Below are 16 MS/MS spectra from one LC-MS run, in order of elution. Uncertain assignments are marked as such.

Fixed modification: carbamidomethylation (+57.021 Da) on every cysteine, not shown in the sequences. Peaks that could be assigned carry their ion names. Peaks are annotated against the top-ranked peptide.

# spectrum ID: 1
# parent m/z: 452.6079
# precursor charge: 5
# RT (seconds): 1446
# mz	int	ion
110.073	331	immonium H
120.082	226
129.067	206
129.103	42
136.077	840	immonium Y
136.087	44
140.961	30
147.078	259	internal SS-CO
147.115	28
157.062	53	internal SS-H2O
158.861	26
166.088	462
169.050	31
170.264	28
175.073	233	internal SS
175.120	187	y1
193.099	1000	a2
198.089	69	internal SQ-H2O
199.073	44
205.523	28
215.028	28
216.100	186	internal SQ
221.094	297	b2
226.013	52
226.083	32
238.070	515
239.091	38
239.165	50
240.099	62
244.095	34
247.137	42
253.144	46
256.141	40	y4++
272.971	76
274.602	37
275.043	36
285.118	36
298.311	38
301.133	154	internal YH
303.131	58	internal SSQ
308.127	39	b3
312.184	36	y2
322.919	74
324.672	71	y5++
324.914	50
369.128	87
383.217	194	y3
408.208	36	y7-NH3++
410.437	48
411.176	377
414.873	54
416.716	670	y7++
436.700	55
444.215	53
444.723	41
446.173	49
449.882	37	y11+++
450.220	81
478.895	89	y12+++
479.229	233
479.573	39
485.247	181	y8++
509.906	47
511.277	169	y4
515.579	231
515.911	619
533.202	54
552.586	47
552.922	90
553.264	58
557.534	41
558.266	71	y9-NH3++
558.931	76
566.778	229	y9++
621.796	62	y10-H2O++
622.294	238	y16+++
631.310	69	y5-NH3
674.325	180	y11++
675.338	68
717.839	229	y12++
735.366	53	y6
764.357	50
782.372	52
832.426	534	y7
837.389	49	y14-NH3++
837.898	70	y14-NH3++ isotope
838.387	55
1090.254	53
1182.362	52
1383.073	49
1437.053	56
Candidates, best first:
1. GYSSSSQQSSQYHPSHQAHR [secure]

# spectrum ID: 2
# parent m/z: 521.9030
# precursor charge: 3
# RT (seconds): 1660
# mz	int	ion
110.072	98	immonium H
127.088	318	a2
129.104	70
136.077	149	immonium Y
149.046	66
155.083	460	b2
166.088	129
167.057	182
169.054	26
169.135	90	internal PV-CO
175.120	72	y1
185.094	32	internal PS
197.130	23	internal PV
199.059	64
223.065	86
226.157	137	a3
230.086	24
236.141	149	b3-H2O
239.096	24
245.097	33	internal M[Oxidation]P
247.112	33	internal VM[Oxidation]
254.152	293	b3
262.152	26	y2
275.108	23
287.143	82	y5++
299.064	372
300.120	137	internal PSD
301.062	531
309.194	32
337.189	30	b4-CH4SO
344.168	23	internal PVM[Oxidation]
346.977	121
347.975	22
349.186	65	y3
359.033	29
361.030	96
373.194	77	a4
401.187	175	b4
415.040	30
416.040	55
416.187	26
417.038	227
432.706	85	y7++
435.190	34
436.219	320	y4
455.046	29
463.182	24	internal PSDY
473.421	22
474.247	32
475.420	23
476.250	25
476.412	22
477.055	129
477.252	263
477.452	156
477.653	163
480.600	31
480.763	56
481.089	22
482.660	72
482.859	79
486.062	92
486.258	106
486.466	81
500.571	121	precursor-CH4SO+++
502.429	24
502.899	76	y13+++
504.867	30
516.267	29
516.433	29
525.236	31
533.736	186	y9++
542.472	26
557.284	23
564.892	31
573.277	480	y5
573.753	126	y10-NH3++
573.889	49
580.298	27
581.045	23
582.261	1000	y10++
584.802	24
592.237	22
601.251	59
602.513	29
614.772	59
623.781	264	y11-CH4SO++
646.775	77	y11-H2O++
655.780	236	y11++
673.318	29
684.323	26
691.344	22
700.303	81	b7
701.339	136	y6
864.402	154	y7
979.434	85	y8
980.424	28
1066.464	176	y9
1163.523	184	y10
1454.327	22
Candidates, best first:
1. GPVM[Oxidation]PSDYQHSSSR [secure]

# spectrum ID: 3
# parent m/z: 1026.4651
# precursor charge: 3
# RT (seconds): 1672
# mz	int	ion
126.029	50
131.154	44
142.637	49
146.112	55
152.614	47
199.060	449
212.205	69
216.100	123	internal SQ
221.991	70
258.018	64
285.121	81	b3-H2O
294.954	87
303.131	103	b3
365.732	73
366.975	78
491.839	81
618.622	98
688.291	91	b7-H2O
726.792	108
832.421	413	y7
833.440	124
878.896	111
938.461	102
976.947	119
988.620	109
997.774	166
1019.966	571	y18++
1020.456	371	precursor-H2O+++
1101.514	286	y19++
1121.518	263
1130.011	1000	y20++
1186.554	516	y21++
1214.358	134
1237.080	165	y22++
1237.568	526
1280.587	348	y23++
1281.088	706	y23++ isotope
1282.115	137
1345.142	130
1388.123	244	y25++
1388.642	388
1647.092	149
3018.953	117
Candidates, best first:
1. SSQSQSTLGYSSSSQQSSQYHPSHQAHR [probable]

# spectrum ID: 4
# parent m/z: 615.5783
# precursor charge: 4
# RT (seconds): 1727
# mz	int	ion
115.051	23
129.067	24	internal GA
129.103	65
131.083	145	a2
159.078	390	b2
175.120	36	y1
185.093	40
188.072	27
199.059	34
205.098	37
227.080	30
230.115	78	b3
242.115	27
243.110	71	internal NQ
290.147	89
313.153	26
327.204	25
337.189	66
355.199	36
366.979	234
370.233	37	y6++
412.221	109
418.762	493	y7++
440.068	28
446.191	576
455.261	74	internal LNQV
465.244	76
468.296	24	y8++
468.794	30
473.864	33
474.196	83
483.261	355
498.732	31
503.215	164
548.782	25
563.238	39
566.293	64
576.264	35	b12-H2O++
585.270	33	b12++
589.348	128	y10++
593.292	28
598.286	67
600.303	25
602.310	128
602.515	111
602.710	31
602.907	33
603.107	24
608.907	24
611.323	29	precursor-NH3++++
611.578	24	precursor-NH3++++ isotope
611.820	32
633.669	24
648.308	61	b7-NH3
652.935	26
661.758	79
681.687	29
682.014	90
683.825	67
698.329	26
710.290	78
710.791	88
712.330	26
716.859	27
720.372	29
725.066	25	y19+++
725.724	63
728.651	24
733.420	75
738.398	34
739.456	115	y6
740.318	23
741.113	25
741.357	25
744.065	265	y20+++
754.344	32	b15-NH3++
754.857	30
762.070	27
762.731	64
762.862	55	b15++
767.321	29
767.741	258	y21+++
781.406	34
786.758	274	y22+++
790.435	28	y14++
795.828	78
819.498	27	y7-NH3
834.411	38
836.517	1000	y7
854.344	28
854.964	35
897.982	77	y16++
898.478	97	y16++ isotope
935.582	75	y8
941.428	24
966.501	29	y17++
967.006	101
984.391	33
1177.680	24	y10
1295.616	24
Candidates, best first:
1. TGAGLQHSQDSSLNQVPPNKKPR [secure]

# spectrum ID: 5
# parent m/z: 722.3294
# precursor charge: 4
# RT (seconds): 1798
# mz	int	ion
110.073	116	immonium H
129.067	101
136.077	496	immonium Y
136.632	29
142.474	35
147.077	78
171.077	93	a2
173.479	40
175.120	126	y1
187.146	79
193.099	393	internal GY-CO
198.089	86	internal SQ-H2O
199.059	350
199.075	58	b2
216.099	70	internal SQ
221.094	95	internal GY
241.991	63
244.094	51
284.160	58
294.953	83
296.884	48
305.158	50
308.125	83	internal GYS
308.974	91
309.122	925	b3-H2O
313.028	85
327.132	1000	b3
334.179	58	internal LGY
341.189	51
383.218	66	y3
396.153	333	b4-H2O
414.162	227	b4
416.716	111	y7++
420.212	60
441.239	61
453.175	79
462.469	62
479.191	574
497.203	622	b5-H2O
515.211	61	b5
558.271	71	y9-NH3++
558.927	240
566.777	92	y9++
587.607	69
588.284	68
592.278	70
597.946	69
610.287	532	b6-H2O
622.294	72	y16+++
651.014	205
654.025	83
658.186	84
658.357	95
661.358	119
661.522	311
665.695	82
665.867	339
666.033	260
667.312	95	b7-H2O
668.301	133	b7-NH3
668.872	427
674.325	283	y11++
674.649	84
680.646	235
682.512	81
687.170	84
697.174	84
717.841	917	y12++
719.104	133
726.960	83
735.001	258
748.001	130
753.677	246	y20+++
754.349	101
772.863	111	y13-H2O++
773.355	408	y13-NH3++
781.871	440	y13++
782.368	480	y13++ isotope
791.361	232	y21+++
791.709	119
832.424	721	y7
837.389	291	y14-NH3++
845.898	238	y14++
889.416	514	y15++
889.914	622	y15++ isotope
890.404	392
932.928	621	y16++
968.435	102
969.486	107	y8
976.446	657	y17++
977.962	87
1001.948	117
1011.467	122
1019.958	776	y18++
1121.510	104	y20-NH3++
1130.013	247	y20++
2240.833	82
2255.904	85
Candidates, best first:
1. [Gln->pyro-Glu]-QSQSTLGYSSSSQQSSQYHPSHQAHR [secure]

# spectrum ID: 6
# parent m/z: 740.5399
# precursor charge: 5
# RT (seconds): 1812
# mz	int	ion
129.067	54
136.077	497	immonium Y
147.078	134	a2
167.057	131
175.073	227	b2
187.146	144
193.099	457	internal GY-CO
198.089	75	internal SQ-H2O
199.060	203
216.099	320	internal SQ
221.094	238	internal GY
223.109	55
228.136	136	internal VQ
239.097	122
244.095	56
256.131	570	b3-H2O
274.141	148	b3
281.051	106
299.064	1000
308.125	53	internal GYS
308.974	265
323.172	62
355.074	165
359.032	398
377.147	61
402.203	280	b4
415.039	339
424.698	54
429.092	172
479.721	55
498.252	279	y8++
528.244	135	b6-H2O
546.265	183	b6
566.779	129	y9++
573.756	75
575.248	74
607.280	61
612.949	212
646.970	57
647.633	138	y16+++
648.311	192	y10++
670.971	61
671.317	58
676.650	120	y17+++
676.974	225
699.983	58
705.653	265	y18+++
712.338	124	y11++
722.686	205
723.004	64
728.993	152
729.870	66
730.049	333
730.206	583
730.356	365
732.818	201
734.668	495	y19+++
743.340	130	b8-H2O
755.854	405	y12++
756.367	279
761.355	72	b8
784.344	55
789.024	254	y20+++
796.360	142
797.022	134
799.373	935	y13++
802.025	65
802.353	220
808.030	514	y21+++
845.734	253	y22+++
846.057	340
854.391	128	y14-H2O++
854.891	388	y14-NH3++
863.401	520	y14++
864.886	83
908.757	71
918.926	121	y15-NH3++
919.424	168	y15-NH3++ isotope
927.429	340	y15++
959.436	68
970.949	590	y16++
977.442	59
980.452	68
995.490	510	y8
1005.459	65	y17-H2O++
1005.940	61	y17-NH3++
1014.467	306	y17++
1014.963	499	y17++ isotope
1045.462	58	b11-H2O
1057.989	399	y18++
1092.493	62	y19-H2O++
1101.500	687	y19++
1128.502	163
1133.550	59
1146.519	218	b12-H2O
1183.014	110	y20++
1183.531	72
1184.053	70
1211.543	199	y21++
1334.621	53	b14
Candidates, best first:
1. SSVQGSSQSQSTLGYSSSSQQSSQYHPSHQAHRY [secure]

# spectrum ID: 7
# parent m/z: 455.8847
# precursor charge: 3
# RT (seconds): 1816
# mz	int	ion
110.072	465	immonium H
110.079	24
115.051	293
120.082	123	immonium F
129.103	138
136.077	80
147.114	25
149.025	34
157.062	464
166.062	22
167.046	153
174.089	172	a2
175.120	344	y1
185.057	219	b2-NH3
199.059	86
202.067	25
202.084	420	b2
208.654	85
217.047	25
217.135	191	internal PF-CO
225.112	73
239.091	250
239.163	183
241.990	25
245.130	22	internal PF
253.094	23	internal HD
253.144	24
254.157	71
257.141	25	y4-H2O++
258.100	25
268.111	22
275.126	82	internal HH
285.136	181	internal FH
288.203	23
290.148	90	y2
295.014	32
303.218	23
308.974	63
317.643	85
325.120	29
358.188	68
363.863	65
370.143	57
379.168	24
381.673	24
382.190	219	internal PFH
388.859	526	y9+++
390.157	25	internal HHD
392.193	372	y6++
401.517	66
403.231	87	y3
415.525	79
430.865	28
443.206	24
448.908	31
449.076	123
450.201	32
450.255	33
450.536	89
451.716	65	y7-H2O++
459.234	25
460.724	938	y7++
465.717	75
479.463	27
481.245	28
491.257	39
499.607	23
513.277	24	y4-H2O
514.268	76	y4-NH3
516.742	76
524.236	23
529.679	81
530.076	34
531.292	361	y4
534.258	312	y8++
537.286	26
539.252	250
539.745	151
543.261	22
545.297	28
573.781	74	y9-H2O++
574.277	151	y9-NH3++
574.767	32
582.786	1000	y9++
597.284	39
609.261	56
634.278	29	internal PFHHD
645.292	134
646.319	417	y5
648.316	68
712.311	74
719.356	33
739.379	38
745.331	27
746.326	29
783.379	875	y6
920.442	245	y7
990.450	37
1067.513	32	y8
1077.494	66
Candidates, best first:
1. SNPFHHDQLDR [secure]

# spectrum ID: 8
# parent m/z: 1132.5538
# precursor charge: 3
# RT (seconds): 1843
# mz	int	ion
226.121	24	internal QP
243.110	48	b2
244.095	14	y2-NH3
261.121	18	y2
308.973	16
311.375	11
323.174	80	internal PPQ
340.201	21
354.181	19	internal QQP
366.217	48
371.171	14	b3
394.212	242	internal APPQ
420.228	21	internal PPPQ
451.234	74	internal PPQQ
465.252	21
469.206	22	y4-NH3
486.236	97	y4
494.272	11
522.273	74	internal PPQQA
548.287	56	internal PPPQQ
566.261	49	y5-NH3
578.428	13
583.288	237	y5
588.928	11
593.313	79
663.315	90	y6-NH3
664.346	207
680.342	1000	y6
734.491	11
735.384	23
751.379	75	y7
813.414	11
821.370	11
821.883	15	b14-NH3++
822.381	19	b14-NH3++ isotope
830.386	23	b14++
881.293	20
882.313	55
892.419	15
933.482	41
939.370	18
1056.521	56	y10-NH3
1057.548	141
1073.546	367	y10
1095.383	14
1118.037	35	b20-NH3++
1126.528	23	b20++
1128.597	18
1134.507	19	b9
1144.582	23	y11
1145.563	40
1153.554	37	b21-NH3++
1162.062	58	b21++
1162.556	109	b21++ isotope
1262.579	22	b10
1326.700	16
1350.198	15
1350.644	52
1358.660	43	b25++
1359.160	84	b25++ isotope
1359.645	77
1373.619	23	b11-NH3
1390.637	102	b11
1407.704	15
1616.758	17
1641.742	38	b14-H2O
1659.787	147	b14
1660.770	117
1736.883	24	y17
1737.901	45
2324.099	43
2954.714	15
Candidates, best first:
1. NQQQQQNQHQQPTAPPQQAAAPPQAPPPQQN [probable]

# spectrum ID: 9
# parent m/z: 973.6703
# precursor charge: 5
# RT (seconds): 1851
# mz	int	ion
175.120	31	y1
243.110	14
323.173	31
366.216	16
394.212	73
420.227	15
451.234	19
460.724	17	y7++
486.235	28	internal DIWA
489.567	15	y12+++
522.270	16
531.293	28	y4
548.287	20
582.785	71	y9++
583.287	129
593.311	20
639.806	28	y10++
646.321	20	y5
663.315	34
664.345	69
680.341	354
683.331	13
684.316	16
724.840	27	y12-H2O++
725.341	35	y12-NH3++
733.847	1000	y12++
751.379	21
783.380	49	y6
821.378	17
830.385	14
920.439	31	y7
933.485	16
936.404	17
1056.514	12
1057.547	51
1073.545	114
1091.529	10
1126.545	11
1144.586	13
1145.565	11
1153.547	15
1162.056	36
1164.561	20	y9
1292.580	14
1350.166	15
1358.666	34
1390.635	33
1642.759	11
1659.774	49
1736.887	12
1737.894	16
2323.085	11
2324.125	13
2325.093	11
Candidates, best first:
1. [Acetyl]-IDIWAIGCIFAELLTSEPIFHCRQEDIKTSNPFHHDQLDR [uncertain]

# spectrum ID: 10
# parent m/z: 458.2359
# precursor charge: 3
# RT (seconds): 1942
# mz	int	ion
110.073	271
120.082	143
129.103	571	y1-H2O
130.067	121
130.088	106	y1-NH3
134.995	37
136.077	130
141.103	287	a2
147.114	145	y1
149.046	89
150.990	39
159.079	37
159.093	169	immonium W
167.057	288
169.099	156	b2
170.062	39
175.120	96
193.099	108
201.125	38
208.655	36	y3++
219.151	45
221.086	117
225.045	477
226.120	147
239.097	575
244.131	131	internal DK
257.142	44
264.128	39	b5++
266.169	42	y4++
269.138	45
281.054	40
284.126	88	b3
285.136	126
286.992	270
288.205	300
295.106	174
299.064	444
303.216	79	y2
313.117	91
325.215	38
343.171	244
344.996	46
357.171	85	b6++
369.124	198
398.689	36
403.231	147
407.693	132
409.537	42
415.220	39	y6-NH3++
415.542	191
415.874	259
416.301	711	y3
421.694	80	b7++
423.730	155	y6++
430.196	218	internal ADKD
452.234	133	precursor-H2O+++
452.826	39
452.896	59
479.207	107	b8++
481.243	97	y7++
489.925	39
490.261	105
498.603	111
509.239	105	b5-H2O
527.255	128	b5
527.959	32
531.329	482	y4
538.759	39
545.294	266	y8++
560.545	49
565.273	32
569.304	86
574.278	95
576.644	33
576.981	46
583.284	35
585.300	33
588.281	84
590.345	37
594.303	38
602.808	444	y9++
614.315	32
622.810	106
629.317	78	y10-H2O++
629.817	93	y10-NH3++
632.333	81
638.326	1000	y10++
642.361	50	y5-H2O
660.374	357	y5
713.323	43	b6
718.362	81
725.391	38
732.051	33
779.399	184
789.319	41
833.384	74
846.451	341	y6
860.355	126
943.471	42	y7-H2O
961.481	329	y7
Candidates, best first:
1. PADKDWEDIRK [secure]

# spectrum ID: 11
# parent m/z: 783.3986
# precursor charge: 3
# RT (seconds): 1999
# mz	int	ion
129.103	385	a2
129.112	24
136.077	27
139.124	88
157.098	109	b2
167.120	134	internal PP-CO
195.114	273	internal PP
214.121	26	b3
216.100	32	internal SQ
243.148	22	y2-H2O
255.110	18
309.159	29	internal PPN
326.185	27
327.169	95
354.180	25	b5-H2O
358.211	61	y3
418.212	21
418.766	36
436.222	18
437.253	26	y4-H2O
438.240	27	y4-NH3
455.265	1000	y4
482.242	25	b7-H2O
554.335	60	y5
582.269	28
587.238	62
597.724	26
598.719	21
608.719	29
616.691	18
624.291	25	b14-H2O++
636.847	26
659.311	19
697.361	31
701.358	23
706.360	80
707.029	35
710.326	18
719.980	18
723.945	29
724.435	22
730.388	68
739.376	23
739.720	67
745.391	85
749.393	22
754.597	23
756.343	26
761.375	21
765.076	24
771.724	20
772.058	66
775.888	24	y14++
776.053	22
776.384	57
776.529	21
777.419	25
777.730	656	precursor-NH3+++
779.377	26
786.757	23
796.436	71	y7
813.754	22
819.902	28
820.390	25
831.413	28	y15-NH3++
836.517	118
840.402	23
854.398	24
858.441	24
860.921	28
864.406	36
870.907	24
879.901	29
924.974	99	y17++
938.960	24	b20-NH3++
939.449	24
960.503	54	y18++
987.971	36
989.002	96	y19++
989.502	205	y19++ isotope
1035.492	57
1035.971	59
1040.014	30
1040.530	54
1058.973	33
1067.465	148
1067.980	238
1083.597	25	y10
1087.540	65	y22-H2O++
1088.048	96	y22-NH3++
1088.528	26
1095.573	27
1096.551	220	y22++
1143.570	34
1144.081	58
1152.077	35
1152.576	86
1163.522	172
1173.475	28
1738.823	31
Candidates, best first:
1. GVGGTGAGLQHSQDSSLNQVPPNK [probable]

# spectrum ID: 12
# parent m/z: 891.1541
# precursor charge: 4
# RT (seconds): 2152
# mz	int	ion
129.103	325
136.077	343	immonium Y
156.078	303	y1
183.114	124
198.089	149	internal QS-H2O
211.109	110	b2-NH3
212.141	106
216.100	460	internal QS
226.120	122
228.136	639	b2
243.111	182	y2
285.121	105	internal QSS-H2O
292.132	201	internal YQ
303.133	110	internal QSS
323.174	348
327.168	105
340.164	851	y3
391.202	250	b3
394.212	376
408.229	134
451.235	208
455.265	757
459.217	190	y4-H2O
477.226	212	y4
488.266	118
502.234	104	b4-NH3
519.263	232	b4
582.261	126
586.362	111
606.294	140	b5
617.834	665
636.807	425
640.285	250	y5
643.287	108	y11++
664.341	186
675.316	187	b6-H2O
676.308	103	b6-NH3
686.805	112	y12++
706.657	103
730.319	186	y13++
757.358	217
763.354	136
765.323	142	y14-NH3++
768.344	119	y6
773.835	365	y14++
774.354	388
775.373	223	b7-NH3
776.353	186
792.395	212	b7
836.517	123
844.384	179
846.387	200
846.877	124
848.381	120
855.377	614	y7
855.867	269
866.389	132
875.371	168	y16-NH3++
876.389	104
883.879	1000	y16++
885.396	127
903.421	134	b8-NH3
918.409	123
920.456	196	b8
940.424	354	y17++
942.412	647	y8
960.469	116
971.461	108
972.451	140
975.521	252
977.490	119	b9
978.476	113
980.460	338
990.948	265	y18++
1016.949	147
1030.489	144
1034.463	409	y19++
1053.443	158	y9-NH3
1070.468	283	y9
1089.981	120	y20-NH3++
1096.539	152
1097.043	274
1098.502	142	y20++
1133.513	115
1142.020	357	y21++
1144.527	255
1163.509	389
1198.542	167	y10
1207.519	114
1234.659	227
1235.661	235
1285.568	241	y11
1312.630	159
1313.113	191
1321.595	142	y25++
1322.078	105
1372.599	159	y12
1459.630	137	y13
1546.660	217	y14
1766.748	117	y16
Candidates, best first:
1. LNYQSSVQGSSQSQSTLGYSSSSQQSSQYHPSH [secure]

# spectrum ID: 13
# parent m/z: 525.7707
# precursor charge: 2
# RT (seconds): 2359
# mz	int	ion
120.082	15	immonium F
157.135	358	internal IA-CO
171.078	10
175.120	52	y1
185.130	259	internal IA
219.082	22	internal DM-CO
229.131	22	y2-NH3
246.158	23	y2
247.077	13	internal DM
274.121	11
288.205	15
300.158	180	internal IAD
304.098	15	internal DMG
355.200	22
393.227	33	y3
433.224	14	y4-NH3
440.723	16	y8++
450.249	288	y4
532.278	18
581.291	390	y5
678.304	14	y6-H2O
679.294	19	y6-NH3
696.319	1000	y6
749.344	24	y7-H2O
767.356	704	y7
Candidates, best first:
1. [Acetyl]-KIADMGFAR [probable]

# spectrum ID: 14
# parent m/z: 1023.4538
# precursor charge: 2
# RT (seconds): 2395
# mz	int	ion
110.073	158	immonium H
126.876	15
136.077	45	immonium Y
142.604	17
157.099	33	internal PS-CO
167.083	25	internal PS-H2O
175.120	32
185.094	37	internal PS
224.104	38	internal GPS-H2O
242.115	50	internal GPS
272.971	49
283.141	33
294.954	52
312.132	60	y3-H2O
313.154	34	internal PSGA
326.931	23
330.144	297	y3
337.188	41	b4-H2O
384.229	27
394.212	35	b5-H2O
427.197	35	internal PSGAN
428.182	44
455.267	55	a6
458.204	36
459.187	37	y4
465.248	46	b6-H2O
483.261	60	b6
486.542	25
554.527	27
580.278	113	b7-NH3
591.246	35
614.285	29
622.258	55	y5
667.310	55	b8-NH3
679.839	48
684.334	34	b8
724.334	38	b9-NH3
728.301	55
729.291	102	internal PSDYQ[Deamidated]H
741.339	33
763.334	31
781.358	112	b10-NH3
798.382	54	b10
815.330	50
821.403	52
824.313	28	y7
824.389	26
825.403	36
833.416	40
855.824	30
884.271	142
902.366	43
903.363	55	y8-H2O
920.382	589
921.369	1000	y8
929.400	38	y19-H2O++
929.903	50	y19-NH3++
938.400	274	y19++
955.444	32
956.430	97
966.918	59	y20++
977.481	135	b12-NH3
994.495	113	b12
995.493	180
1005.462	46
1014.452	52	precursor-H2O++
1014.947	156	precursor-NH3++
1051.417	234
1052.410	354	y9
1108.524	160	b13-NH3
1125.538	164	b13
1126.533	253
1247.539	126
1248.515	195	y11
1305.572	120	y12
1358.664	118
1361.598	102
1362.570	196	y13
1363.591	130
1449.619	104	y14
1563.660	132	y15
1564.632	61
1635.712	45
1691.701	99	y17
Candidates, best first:
1. LGPSGANSGGPVMPSDYQ[Deamidated]HSS [secure]

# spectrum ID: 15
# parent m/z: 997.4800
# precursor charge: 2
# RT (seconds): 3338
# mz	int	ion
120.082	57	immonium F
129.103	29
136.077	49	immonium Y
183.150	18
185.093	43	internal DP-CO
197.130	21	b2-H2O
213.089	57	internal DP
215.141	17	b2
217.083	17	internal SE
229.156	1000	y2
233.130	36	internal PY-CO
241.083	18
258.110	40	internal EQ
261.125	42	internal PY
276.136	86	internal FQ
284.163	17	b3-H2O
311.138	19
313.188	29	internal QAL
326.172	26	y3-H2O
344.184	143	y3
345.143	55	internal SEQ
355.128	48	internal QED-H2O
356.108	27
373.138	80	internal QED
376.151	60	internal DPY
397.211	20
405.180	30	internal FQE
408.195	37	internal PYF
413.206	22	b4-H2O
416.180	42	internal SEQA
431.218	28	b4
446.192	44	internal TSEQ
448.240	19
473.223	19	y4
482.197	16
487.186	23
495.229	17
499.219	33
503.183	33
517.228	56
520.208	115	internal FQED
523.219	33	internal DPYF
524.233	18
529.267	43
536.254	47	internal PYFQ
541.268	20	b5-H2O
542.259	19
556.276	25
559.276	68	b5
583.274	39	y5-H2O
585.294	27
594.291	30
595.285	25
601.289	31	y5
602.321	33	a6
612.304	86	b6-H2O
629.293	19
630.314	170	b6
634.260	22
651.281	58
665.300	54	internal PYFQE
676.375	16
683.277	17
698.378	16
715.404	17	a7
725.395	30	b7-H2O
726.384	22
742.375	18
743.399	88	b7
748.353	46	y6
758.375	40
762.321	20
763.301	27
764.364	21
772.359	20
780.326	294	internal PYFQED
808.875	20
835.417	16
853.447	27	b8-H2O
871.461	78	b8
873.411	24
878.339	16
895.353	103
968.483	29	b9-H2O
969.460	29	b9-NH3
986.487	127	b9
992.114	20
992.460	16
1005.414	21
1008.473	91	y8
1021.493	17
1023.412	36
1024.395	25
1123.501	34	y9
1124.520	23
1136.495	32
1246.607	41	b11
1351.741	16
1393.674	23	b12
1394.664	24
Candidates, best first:
1. ITSEQALQDPYFQEDPL [secure]

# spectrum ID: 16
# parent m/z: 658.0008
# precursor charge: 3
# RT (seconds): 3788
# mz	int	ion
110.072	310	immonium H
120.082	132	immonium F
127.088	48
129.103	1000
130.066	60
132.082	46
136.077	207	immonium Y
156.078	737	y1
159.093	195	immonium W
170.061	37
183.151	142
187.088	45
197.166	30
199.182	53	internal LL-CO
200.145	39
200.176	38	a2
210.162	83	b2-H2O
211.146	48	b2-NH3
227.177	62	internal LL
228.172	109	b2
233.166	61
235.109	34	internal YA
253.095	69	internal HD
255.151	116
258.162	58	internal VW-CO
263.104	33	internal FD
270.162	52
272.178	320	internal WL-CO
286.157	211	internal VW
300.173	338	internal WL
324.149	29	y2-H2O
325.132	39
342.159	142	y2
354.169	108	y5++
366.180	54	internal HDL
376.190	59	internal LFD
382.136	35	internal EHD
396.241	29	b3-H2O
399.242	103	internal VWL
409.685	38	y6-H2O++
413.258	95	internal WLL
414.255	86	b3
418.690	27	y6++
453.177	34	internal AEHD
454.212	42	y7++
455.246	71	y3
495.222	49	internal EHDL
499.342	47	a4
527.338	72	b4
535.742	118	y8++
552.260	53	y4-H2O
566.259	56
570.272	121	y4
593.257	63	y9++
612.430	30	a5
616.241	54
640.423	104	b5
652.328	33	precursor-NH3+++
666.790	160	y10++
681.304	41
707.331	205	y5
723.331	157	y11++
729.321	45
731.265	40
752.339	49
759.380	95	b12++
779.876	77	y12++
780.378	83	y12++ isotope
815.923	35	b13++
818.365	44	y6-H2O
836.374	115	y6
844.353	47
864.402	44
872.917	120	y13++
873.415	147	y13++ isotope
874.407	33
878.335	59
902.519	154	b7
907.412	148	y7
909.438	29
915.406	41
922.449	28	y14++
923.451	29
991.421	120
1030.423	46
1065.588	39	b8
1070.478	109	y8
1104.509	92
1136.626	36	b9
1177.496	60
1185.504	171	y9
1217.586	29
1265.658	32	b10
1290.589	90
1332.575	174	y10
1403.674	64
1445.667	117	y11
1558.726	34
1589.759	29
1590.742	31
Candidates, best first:
1. KVWLLFDYAEHDLWH [secure]

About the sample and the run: organism=Homo sapiens. For these spectra the fragmentation method was HCD.